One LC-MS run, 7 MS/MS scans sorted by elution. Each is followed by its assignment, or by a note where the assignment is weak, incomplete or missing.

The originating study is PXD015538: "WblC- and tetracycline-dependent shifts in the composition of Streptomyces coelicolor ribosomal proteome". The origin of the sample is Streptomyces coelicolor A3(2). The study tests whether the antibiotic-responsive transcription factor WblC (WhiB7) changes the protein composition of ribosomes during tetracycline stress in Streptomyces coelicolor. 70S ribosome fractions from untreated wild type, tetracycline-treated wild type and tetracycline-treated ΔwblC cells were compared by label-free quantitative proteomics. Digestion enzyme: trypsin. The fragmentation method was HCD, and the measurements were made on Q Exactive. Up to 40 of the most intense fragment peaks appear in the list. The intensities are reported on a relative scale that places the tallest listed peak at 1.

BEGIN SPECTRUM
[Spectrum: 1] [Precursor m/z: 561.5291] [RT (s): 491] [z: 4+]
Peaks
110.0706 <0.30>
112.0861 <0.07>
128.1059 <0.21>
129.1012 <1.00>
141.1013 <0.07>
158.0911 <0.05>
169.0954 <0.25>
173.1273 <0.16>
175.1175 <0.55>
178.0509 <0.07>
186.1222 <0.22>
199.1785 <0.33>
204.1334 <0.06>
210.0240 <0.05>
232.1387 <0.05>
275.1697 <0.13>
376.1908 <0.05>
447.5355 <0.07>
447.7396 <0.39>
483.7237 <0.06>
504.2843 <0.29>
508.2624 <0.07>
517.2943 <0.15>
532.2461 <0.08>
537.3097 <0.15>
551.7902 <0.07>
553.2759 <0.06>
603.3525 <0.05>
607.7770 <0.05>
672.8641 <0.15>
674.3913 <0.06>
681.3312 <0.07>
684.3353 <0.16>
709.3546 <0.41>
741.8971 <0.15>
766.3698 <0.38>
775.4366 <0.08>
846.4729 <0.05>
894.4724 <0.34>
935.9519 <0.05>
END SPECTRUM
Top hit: VTGNC[Carbamidomethyl]TQHQRDVATAVKNSR at M+1
ID confidence: strong, 90%
Runners-up: VTGN[Deamidated]C[Carbamidomethyl]TQHQRDVATAVKNSR, very weak, 10%
Either deamidation, or the instrument picked a heavier isotope.
Calculated monoisotopic mass: 2241.1033 Da
Backbone bonds with an ion: 9 of 19
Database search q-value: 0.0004
Observed mass: 2242.087 Da (M+1 peak)
Explained peaks (first sequence):
110.07  imm(H)
112.09  imm(R-NH3)
158.09  y1-NH3+
173.13  a2+
175.12  y1+
376.19  y3+
504.28  y4+
603.35  y5+
672.86  y12++
674.39  y6+
681.33  y18+++
775.44  y7+
846.47  y8+

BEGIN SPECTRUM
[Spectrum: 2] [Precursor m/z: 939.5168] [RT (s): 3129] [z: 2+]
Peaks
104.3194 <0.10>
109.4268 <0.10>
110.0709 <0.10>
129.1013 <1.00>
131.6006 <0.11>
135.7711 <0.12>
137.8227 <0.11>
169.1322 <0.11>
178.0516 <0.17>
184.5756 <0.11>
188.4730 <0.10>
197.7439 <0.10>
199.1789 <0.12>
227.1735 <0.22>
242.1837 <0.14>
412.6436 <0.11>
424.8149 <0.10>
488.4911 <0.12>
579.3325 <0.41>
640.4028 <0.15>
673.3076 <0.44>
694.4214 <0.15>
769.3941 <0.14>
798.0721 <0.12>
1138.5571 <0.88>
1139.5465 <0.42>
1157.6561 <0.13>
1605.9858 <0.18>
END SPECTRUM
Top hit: ILLKGDVPSPIAPPSGC[Carbamidomethyl]R at M+1
ID confidence: strong, 90%
Calculated monoisotopic mass: 1876.0241 Da
Backbone bonds with an ion: 5 of 17
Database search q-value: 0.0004
Observed mass: 1877.019 Da (M+1 peak)
Explained peaks:
199.18  a2+
227.17  b2+
640.40  b6+
673.31  y6+
769.39  y15++
1138.56  y11+

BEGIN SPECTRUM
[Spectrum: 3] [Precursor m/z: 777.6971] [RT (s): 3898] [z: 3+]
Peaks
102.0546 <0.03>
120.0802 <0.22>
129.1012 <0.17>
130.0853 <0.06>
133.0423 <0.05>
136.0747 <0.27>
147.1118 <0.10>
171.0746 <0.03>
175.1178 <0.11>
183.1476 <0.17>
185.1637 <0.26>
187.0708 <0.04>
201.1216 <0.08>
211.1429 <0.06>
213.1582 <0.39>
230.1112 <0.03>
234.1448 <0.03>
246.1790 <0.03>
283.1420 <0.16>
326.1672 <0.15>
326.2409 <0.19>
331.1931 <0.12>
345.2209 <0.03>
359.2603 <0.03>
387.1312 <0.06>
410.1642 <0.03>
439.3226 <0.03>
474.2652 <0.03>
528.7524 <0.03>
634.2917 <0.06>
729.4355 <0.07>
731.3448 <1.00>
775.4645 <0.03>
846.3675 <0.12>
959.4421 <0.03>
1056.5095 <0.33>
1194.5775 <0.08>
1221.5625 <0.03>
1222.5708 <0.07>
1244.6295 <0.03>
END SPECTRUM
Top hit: IVLISDGEDTC[Carbamidomethyl]APLDPC[Carbamidomethyl]EVAR at M+1
ID confidence: strong, 90%
Calculated monoisotopic mass: 2329.0930 Da
Backbone bonds with an ion: 11 of 20
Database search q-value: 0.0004
Observed mass: 2330.069 Da (M+1 peak)
Explained peaks:
102.05  imm(E)
133.04  imm(C(cam))
175.12  y1+
183.15  int(PL-CO)
185.16  a2+
187.07  int(GE)
201.12  int(IS)
211.14  int(PL)
213.16  b2+
326.17  int(PLD)
326.24  b3+
345.22  y3+
387.13  int(PC[Carbamidomethyl]E)
439.32  b4+
474.27  y4+
528.75  y9++
634.29  y5+
731.34  y6+
846.37  y7+
959.44  y8+
1056.51  y9+

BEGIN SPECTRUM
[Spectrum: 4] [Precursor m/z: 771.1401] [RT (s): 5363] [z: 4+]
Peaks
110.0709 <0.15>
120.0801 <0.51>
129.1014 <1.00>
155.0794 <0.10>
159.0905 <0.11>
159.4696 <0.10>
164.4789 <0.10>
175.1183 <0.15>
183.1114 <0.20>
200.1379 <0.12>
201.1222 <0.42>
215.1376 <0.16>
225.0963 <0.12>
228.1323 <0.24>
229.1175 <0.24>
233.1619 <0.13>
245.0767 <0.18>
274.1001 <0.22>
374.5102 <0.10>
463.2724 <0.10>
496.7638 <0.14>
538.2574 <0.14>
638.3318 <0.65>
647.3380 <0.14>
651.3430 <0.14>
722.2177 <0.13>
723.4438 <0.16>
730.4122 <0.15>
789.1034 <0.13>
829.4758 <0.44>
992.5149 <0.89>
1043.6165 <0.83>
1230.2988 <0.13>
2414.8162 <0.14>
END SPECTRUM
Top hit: ISADLFLDSGDLSDLNLEGLPEKPGTHAR at M+1
ID confidence: weak, 60%
Runners-up: anything else, weak, 40%
Observed mass: 3080.531 Da (M+1 peak)
Explained peaks:
110.07  imm(H)
120.08  imm(F)
175.12  y1+
183.11  b2-H2O+
201.12  b2+
274.10  int(SAD)
496.76  y9++
638.33  y6+
647.34  b6+
992.51  y9+

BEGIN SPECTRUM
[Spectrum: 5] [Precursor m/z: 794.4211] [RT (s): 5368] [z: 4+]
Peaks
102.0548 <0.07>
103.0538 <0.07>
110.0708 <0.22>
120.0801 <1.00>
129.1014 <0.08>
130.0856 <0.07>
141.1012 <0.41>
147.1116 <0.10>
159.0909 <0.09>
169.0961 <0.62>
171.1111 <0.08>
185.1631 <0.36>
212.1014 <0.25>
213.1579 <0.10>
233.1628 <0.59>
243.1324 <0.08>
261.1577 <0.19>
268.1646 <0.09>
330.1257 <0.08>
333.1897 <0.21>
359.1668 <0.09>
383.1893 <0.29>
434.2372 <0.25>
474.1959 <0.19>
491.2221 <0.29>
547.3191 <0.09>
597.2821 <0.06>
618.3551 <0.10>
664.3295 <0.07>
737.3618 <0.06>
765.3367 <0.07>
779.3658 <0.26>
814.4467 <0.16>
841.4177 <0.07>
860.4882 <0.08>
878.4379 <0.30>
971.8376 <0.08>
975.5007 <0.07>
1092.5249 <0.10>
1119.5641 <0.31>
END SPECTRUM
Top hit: IFPAVDVDASGTRKEEILLGSDELAITWK at M+1
ID confidence: strong, 90%
Calculated monoisotopic mass: 3172.6656 Da
Backbone bonds with an ion: 9 of 28
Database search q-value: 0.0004
Observed mass: 3173.655 Da (M+1 peak)
Explained peaks:
102.05  imm(E)
120.08  imm(F)
129.10  y1-H2O+
130.09  y1-NH3+
141.10  int(PA-CO)
147.11  y1+
159.09  imm(W)
169.10  int(PA)
171.11  int(AV)
233.16  a2+
243.13  int(EI)
261.16  b2+
268.16  int(PAV)
330.13  int(DVD)
333.19  y2+
383.19  int(PAVD)
434.24  y3+
547.32  y4+
597.28  int(PAVDVD)
618.36  y5+
860.49  y7+
971.84  y27+++
975.50  y8+
1119.56  y10+

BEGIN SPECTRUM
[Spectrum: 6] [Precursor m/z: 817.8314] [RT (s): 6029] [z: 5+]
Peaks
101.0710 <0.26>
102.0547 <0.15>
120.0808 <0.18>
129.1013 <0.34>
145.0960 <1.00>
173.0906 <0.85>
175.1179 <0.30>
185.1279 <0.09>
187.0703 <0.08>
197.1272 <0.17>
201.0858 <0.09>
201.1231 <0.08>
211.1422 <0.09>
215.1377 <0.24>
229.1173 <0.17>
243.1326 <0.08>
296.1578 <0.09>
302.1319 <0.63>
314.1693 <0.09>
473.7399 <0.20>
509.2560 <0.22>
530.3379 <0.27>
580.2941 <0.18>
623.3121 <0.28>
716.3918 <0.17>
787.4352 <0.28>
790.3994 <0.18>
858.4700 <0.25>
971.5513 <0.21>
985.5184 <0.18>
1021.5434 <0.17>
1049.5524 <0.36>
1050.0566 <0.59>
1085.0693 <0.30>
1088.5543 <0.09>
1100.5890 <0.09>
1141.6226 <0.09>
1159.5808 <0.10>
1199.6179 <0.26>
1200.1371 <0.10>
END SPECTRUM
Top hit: TAEIAAPLAAHQDVNAIDLAGAGEELAKELEIAAADNLKR at M+2
ID confidence: strong, 85%
Runners-up: anything else, very weak, 15%
Calculated monoisotopic mass: 4082.1284 Da
Backbone bonds with an ion: 13 of 39
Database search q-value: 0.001
Observed mass: 4084.121 Da (M+2 peak)
Explained peaks:
101.07  imm(Q)
102.05  imm(E)
145.10  a2+
173.09  b2+
175.12  y1+
185.13  int(IA)
187.07  int(GE)
201.09  int(AE)
201.12  int(ID-CO)
211.14  int(PL)
215.14  int(EI-CO)
229.12  int(ID)
243.13  int(EI)
296.16  int(AEI-H2O)
302.13  b3+
314.17  int(AEI)
530.34  y4+
716.39  y6+
787.44  y7+
858.47  y8+
971.55  y9+
985.52  y18++
1049.55  y20++
1050.06  y20++ isotope
1085.07  y21++
1100.59  y10+
1141.62  y22++

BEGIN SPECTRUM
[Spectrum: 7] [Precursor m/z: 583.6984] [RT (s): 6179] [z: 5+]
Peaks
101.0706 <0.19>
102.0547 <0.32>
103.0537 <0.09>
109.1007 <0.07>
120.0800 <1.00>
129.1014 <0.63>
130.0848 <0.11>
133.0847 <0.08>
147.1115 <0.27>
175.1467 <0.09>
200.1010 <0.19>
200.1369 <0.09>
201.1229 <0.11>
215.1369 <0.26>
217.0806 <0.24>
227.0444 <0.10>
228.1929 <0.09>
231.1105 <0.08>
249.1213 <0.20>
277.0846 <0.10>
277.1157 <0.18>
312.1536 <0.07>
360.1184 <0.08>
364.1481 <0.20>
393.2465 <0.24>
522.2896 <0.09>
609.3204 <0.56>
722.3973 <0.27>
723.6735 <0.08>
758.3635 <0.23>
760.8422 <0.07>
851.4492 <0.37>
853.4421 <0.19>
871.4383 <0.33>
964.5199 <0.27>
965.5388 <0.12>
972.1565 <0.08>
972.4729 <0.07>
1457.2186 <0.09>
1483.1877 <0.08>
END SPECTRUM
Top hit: AKLSQDDLLAQFEEM[Oxidation]TLIELSEFVK at M+1
ID confidence: strong, 90%
Calculated monoisotopic mass: 2912.4729 Da
Backbone bonds with an ion: 10 of 24
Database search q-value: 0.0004
Observed mass: 2913.456 Da (M+1 peak)
Explained peaks:
101.07  imm(Q)
102.05  imm(E)
120.08  imm(F)
129.10  y1-H2O+
130.08  y1-NH3+
147.11  y1+
200.10  int(AQ)
200.14  b2+
201.12  int(LS)
215.14  int(TL)
217.08  int(SE)
249.12  int(FE-CO)
277.08  int(EM[Oxidation])
277.12  int(FE)
364.15  int(SEF)
393.25  y3+
522.29  y4+
609.32  y5+
722.40  y6+
758.36  b7+
851.45  y7+
853.44  b8-H2O+
871.44  b8+
964.52  y8+